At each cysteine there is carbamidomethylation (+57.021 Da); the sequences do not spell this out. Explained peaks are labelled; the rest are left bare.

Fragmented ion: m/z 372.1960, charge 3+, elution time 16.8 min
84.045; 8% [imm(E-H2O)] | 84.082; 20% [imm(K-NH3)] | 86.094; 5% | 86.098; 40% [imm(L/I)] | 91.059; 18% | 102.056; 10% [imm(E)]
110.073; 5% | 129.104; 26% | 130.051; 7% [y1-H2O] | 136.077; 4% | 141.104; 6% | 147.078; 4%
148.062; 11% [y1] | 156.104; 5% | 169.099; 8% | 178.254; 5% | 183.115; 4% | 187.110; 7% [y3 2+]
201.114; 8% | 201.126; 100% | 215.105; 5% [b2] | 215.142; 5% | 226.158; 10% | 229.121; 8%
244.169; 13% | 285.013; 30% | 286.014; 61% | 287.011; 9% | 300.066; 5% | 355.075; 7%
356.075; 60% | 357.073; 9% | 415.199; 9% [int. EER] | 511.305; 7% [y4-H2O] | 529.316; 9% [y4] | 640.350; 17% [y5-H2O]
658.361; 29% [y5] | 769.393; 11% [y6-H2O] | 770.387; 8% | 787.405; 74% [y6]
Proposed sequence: VDIEERPKE [80%] or EVDIEERPK [15%]
Neutral mass: 1113.566 Da

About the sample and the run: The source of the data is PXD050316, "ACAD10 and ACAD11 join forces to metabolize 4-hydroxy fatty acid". The origin of the sample is Homo sapiens. Sample details: material: cell lysate affinity pull-down; extract: anti-HA pull-down. Cleaved with Glu-C. Measured on Orbitrap Fusion Lumos (HCD).